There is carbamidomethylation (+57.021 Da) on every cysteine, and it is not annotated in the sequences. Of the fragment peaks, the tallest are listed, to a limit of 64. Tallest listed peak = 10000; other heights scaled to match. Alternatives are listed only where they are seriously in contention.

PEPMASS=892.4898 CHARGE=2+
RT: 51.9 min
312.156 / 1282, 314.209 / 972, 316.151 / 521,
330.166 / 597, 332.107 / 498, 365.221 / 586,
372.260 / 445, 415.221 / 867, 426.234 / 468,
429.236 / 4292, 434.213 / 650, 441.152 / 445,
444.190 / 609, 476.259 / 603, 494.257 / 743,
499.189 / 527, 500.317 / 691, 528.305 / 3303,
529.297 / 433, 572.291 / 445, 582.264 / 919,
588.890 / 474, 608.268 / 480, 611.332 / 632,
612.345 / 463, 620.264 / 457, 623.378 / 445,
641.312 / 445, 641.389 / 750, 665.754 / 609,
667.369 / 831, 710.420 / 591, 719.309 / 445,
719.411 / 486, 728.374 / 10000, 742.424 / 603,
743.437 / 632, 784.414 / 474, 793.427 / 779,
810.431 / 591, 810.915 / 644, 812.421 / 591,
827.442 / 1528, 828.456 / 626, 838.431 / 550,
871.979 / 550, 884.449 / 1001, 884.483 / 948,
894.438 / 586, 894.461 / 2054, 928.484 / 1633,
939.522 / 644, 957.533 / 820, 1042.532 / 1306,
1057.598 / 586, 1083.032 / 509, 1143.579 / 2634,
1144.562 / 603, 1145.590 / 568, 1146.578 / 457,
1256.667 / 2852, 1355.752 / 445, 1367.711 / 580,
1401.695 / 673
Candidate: ISEVVITNTVPHEFAK
Chance of being right: 99%
Runners-up: none in contention
PTMs: none | Formula: C81H130N20O25 | Calculated monoisotopic mass: 1782.9516 Da | Mass error: +7.5 ppm | Share of listed intensity explained: 63% | Order not shown by the fragments: I1-E3, P11-H12, F14-K16
Marked peaks:
312.156: b3-H2O
314.209: internal-VIT
316.151: internal-SEV
330.166: b3
365.221: y3
415.221: internal-SEVV
429.236: b4
476.259: y4-H2O
494.257: y4
528.305: b5
572.291: y10^2
582.264: internal-PHEFA
623.378: b6-H2O
641.389: b6
728.374: y6
742.424: b7
810.431: b15-H2O^2
810.915: b15-NH3^2
827.442: y7
928.484: y8
939.522: b9-H2O
957.533: b9
1042.532: y9
1143.579: y10
1256.667: y11
1355.752: y12

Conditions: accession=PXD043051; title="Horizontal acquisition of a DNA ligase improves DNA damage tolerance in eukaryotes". The sample was sourced from Adineta vaga. Experimental condition: material: whole animal soluble protein extract. Proteolysis: trypsin. Run on timsTOF Pro.